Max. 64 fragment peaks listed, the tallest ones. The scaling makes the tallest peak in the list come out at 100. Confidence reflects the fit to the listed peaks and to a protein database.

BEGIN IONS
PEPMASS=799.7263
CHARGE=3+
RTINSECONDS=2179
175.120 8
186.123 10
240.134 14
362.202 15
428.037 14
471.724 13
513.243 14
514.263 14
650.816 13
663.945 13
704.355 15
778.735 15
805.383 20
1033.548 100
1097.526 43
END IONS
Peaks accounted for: 175.120 [y1], 471.724 [b7++], 513.243 [b8-H2O++], 514.263 [b4], 650.816 [b10++], 805.383 [b6], 1033.548 [y9-CH4SO], 1097.526 [y9]
Candidate: ERLDYQHTEKPEELVM(ox)HAR
P(correct): 0.90
Mods: oxidation on M16
Chemical formula: C102H161N31O34S
Theoretical neutral mass: 2396.1543 Da
Matched intensity: 70%
From protein: Lactate utilization protein B (lutB, O07021)
Protein's organism: Bacillus subtilis
Order not shown by the fragments: E1-D4, Y5-Q6, T8-K10, P11-A18

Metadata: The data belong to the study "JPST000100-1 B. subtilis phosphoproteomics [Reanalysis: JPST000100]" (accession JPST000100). The sample is from Bacillus subtilis. Bacterial protein digestion, phosphopeptide enrichment, LC-MS/MS on a TripleTOF 5600. Conditions of this sample: extract: phosphopeptide enrichment. The proteins had been digested by trypsin. Instrument used: TripleTOF 5600.